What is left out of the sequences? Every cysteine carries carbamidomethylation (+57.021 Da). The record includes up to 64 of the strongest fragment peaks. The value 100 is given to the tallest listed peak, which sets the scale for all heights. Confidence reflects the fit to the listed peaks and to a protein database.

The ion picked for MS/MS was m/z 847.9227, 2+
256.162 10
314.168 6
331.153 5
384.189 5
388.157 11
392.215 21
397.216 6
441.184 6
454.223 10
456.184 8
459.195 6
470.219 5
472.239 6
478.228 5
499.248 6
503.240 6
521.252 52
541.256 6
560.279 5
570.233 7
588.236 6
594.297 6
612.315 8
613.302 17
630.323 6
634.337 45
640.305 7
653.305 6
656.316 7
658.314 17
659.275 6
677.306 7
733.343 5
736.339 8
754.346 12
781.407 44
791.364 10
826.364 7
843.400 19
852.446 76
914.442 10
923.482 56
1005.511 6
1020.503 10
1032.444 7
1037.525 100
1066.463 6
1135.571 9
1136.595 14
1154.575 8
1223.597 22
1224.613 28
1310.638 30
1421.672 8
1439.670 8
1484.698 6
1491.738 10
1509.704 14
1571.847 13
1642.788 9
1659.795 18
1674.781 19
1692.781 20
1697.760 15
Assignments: 256.162 is b3, 314.168 is internal LAE, 392.215 is y4, 454.223 is b5-H2O, 459.195 is internal SWNA, 472.239 is b5, 503.240 is y5-H2O, 521.252 is y5, 612.315 is y11++, 630.323 is a6, 634.337 is y6, 640.305 is b6-H2O, 658.314 is b6, 754.346 is b7-H2O, 781.407 is y7, 826.364 is b8-NH3, 843.400 is b8, 852.446 is y8, 914.442 is b9, 923.482 is y9, 1020.503 is y10-NH3, 1037.525 is y10, 1223.597 is y11, 1310.638 is y12, 1421.672 is y13-H2O, 1439.670 is y13
Plausible peptides:
#1 ALAESWNAAFLESSAK [confident]
Modified residues: none
Calculated mass: 1693.8312 Da
Matched intensity: 63%
Bond coverage: 10 of 15
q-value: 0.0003
Protein match: GTP-binding protein Rheb (Rheb, Q921J2)
Taxon: Mus musculus
Residues whose order the peaks leave open: A1-A3, S13-K16

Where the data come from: Sample origin: Mus musculus. Experimental condition: material: sperm from caudal epididymis; time: 8 weeks old; multiplexed genotypes: Tmem232 knockout and wild type. Protease for the digest: trypsin. These spectra were measured on timsTOF Pro. Fragments with a clear isotope pattern were recalculated as singly charged ions.